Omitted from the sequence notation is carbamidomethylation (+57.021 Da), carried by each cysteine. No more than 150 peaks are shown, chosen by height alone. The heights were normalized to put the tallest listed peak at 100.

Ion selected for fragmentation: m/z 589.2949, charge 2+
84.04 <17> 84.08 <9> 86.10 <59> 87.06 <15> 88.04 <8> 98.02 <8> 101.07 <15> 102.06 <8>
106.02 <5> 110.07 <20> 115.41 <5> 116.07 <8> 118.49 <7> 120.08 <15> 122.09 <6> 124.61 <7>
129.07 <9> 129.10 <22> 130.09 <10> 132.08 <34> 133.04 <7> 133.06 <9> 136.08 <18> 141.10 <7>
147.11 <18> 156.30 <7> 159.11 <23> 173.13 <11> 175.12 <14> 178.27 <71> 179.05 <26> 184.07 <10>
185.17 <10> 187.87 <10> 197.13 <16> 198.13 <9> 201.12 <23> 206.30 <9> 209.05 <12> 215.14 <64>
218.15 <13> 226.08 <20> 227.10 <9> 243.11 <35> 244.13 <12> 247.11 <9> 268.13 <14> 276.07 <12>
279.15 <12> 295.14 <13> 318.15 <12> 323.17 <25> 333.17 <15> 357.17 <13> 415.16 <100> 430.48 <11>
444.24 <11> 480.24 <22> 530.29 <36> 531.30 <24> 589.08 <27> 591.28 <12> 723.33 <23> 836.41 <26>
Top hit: NQVLDQFGEK
P(correct): 99%
Modified residues: none | Formula: C51H80N14O18 | Theoretical neutral mass: 1176.5775 Da | Mass error: -1.9 ppm | Bonds covered: 6 of 9 | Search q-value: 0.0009 | Precursor neutral mass: 1176.575 Da
Fragment annotation: imm. E-H2O 84.04, imm. K-NH3 84.08, imm. L/I 86.10, a1 87.06, imm. D 88.04, imm. Q 101.07, imm. E 102.06, imm. F 120.08, y1-H2O 129.10, y1-NH3 130.09, y1 147.11, b2-NH3 226.08, b2 243.11, y3 333.17, int LDQ 357.17, y4 480.24, y5-NH3 591.28, y6 723.33, y7 836.41

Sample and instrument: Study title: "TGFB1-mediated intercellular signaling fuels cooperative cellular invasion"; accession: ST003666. The sample was sourced from Homo sapiens. The sample: material: conditioned medium; strain: follower subpopulation. Protease for the digest: trypsin. Fragment spectra were generated by HCD and measured on Thermo Orbitrap Fusion Lumos Tribrid.